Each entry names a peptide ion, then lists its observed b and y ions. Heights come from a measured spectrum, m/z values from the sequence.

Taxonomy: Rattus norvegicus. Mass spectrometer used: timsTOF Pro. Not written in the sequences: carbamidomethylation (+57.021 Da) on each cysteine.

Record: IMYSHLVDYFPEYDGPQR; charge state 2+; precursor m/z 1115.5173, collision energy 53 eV
BEGIN PEAKS
844.439(100) (b(7))
745.370(96) (b(6))
1122.529(76) (b(9))
457.252(62) (y(4))
632.286(58) (b(5))
961.437(24) (y(8))
1269.597(14) (b(10))
END PEAKS

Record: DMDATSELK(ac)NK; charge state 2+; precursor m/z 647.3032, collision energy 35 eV
BEGIN PEAKS
544.345(100) (y(4))
673.388(96) (y(5))
760.420(90) (y(6))
362.102(89) (b(3))
247.075(75) (b(2))
1047.532(56) (y(9))
433.139(50) (b(4))
861.468(49) (y(7))
261.156(48) (y(2))
431.261(31) (y(3))
932.505(31) (y(8))
863.345(24) (b(8))
534.186(16) (b(5))
1033.451(16) (b(9))
750.261(6) (b(7))
END PEAKS

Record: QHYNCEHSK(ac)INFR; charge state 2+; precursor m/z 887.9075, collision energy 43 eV
BEGIN PEAKS
832.304(100) (b(6))
703.262(80) (b(5))
719.420(72) (y(5))
266.125(71) (b(2))
429.188(67) (b(3))
806.452(64) (y(6))
322.187(63) (y(2))
436.230(58) (y(3))
969.363(57) (b(7))
1509.690(57) (y(11))
943.511(48) (y(7))
1232.584(47) (y(9))
549.314(45) (y(4))
1072.553(43) (y(8))
END PEAKS

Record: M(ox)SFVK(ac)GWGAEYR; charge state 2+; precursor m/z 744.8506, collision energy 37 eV
BEGIN PEAKS
838.384(100) (y(7))
595.283(48) (y(5))
1008.490(43) (y(8))
781.363(39) (y(6))
651.317(33) (b(5))
235.075(30) (b(2))
481.212(28) (b(4))
382.143(21) (b(3))
1254.627(19) (y(10))
708.339(16) (b(6))
467.225(12) (y(3))
338.182(11) (y(2))
1151.519(10) (b(10))
1107.558(7) (y(9))
894.418(6) (b(7))
538.262(6) (y(4))
END PEAKS